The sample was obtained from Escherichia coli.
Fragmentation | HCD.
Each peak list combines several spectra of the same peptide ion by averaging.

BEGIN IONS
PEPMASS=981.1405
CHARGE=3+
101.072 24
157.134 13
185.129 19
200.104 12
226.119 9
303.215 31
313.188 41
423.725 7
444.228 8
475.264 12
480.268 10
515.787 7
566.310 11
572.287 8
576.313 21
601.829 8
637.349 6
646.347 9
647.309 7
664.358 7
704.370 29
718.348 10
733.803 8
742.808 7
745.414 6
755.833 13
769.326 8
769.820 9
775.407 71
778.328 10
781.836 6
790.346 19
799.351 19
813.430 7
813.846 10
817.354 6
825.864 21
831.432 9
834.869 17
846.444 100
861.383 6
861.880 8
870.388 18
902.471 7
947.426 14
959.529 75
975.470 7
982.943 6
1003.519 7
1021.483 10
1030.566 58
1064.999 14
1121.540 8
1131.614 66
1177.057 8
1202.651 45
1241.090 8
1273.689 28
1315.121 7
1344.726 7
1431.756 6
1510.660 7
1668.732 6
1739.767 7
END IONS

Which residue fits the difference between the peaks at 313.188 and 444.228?
That is a gap of 131.040, so it matches methionine (M) (residue mass 131.040).

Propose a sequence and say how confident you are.
LAQMQQLSHQDDDSAAATALAAQTGDRK
ID confidence: 99%

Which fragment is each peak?
y2	303.215
y4	475.264
y5	576.313
y6	704.370
y7	775.407
y8	846.444
y8++	423.725
y9	959.529
y9++	480.268
y10	1030.566
y10++	515.787
y11	1131.614
y11++	566.310
y12	1202.651
y12++	601.829
y13	1273.689
y13++	637.349
y14	1344.726
y15	1431.756
y20++	1021.483
y21++	1064.999
y22++	1121.540
y25++	1315.121
b2	185.129
b3	313.188
b4	444.228
b5	572.287
b7	813.430
b13	1510.660
b13++	755.833
b14++	799.351
b15	1668.732
b15++	834.869
b16	1739.767
b16++	870.388
y14-NH3++	664.358
y23-NH3++	1177.057
y24-NH3++	1241.090
b14-H2O++	790.346
b15-H2O++	825.864
b16-H2O++	861.383
b16-NH3++	861.880
b18-H2O++	947.426
b19-H2O++	982.943
a2	157.134
precursor-NH3+++	975.470
int. AQ	200.104
Imm-Q	101.072

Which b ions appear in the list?
b2, b3, b4, b5, b7, b13, b14, b15 and b16.

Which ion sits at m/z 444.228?
The signal at m/z 444.228 corresponds to b4, namely the first 4 residues (LAQM), charge 1+.